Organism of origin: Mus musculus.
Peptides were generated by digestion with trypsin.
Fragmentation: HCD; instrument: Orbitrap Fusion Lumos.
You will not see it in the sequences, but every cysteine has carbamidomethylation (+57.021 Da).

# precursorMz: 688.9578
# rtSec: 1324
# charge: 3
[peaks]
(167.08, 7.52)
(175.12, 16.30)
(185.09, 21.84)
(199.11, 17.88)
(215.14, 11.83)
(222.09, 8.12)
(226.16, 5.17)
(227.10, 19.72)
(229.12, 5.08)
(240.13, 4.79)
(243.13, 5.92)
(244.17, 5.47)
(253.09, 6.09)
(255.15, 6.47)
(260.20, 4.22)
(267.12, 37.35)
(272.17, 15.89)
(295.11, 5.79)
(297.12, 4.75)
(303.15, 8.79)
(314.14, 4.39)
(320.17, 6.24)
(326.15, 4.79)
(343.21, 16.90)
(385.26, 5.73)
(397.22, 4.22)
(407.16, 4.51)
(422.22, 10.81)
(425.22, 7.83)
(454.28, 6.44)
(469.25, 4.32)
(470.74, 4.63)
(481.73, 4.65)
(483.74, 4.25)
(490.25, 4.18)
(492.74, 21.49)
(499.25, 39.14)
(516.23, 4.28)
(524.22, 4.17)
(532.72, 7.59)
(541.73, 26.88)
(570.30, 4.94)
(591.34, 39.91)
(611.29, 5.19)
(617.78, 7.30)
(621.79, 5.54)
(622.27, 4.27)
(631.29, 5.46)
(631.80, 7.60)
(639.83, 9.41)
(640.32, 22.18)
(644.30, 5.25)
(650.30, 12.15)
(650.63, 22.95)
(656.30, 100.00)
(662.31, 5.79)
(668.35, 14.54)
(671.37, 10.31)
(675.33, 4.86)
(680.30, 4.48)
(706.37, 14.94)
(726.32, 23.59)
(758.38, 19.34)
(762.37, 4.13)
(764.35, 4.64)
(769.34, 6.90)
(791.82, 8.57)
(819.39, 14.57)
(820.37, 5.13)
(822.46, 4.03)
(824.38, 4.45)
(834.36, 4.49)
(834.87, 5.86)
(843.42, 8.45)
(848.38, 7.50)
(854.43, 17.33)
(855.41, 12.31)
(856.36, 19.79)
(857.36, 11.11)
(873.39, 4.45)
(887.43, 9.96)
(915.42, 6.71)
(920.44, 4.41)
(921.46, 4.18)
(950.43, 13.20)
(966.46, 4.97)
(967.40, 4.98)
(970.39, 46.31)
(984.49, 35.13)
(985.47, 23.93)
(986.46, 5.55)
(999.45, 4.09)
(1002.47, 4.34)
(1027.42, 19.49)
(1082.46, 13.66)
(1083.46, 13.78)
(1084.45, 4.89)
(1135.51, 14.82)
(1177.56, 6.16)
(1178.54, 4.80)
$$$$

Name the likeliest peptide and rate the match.
YRYQDEDGPHDHS[+79.9663]LPR (confidence 99%)

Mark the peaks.
m/z 175.12: y1
m/z 272.17: y2
m/z 385.26: y3
m/z 791.82: y13(2+)
m/z 320.17: b2
m/z 611.29: b4
m/z 726.32: b5
m/z 970.39: b7
m/z 1027.42: b8
m/z 255.15: y2-17
m/z 454.28: y4-98
m/z 591.34: y5-98
m/z 706.37: y6-98
m/z 843.42: y7-98
m/z 422.22: y7-98(2+)
m/z 470.74: y8-98(2+)
m/z 499.25: y9-98(2+)
m/z 303.15: b2-17
m/z 622.27: b10-18(2+)
m/z 656.30: precursor-98(3+)
m/z 407.16: int. YQD

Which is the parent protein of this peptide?
Disks large homolog 2 (Dlg2, Q91XM9), residues 16 to 31.

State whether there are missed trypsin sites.
1 missed, following R2.